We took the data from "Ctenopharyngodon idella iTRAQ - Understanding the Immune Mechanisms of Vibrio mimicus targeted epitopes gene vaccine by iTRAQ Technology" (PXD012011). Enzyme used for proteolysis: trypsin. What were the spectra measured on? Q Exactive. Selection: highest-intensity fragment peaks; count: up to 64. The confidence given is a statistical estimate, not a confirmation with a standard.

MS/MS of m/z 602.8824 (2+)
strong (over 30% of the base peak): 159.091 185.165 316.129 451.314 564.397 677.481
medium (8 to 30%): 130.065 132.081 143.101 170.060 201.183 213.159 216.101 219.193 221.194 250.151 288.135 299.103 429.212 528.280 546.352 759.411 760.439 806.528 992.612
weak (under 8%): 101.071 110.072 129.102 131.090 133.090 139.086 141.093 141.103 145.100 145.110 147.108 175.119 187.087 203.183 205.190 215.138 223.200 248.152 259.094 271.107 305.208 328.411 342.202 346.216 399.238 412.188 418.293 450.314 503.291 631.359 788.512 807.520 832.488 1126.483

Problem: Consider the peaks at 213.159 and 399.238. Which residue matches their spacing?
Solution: A residue mass of 186.079, that of tryptophan (W), matches the observed gap of 186.079.

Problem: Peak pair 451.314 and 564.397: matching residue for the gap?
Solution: The interval measures 113.083 and matches leucine or isoleucine (L/I), residue mass 113.084.

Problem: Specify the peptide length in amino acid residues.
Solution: 7 residues in total.

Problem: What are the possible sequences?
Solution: VIWELIK[+304.2054]
P(correct): 98%
Not ruled out: none in contention

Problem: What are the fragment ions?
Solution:
m/z 451.314: y_1
m/z 564.397: y_2
m/z 677.481: y_3
m/z 806.528: y_4
m/z 992.612: y_5
m/z 213.159: b_2
m/z 399.238: b_3
m/z 528.280: b_4
m/z 788.512: y_4-H2O
m/z 185.165: a_2
m/z 288.135: int WE-CO
m/z 316.129: int WE
m/z 429.212: int IWE
m/z 159.091: W immonium

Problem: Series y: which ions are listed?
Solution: y1, y2, y3, y4 and y5.

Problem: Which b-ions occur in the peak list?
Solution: b2, b3 and b4.

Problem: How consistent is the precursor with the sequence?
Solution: From the calculated m/z, 602.8840, an error of -2.6 ppm follows.

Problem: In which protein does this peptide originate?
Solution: Isocitrate dehydrogenase 1 (idh1, A0A140ZY62), residues 10 to 16.